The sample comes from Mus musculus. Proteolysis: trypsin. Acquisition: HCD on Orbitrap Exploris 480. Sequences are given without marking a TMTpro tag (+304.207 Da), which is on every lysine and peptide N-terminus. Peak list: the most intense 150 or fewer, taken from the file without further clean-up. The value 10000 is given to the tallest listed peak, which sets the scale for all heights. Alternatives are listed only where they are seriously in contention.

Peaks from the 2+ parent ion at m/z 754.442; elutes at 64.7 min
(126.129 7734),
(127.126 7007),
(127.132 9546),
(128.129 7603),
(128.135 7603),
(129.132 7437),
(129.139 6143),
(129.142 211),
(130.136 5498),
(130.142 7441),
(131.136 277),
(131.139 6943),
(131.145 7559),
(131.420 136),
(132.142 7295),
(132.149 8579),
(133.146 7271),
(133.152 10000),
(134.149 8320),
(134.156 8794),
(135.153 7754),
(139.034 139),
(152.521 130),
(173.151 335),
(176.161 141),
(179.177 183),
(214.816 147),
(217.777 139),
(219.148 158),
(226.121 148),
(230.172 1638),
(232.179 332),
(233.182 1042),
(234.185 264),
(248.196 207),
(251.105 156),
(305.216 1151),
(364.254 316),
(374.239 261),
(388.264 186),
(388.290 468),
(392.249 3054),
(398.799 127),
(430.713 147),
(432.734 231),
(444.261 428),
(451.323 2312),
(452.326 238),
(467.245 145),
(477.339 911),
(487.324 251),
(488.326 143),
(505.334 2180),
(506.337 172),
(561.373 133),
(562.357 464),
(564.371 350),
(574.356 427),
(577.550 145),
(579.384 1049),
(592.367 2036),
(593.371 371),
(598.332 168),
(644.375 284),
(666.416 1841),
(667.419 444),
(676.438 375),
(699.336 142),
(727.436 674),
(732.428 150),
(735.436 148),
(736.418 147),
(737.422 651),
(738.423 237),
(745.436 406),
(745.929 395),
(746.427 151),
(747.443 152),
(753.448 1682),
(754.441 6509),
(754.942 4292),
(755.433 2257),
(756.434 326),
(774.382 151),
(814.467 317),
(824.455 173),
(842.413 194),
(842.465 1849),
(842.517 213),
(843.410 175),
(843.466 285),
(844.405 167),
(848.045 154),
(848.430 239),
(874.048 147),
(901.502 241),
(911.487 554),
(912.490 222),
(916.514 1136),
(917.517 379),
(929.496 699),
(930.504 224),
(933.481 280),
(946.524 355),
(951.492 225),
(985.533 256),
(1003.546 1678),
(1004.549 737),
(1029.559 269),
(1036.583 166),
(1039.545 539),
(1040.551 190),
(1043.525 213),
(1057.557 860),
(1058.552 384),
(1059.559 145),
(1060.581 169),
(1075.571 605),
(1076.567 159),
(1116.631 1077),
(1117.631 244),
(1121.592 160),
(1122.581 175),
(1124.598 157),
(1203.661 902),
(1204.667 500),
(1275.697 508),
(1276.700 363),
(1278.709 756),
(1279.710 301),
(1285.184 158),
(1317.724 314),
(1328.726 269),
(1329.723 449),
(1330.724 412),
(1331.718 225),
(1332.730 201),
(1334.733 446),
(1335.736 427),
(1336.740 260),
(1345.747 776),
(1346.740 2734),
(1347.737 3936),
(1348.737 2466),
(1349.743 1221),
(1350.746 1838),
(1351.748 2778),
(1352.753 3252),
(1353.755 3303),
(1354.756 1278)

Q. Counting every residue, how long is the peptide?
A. The peptide has 8 residues.

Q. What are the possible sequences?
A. SISYSSQK (99%)

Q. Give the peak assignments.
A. tag reporter at 133.152 | tag reporter at 127.132 | tag reporter at 134.156 | tag reporter at 132.149 | tag reporter at 134.149 | tag reporter at 135.153 | tag reporter at 126.129 | tag reporter at 128.129 | tag reporter at 128.135 | tag reporter at 131.145 | tag reporter at 130.142 | tag reporter at 129.132 | tag reporter at 132.142 | tag reporter at 133.146 | tag reporter at 127.126 | tag reporter at 131.139 | prec^2+ at 754.441 | tag reporter at 129.139 | tag reporter at 130.136 | prec^2+ isotope at 754.942 | b1 at 392.249 | y1 at 451.323 | b2 at 505.334 | b3 at 592.367 | b5 at 842.465 | y3 at 666.416 | y6 at 1003.546 | tag ion at 305.216 | y5 at 916.514 | y7 at 1116.631 | y2 at 579.384 | a2 at 477.339 | b7 at 1057.557 | y6 isotope at 1004.549 | b6 at 929.496 | b4-H2O at 737.422 | b6-H2O at 911.487 | b7-H2O at 1039.545 | y2-NH3 at 562.357 | y3 isotope at 667.419 | b3-H2O at 574.356 | prec-H2O^2+ at 745.436 | b7 isotope at 1058.552 | y5 isotope at 917.517 | b3 isotope at 593.371 | a3 at 564.371 | a5 at 814.467 | a1 at 364.254 | b5 isotope at 843.466 | tag reporter at 131.136 | a7 at 1029.559 | y6-H2O at 985.533 | b2-H2O at 487.324 | y7 isotope at 1117.631 | a6 at 901.502 | y1 isotope at 452.326 | b4-H2O isotope at 738.423 | b6 isotope at 930.504 | b6-H2O isotope at 912.490 | tag reporter at 129.142 | b7-H2O isotope at 1040.551 | b5-H2O at 824.455 | b2 isotope at 506.337 | internal SY at 251.105 | y4-H2O at 735.436 | y4-NH3 at 736.418 | b7 2nd isotope at 1059.559 | b2-H2O isotope at 488.326 | y2-H2O at 561.373

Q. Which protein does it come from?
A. Palmitoyltransferase ZDHHC5 (Zdhhc5, Q8VDZ4), residues 634 to 641.

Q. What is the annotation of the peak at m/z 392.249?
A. The peak at m/z 392.249 is the ion b1, which here means the first residue (S), charge 1+.

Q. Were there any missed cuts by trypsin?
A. There are none.

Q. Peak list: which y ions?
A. y1, y2, y3, y5, y6 and y7.